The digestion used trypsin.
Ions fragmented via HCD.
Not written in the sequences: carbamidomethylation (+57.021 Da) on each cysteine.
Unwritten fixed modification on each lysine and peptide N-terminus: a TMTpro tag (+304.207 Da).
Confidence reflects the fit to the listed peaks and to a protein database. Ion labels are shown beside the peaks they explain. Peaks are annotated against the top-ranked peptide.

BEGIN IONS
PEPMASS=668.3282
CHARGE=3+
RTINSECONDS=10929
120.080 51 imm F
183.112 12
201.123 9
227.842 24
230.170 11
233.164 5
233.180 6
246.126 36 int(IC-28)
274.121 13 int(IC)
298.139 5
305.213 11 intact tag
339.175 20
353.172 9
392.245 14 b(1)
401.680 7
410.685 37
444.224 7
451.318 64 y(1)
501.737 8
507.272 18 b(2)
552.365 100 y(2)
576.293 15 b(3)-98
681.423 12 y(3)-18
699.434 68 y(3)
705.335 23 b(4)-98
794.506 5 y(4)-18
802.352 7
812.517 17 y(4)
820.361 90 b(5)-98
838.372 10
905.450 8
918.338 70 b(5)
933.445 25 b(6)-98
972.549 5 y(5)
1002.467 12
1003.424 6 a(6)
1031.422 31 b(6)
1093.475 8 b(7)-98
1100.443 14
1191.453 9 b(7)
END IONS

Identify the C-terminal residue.
Lysine, K.

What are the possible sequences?
SDS(+79.97)EDICLFTK 0.99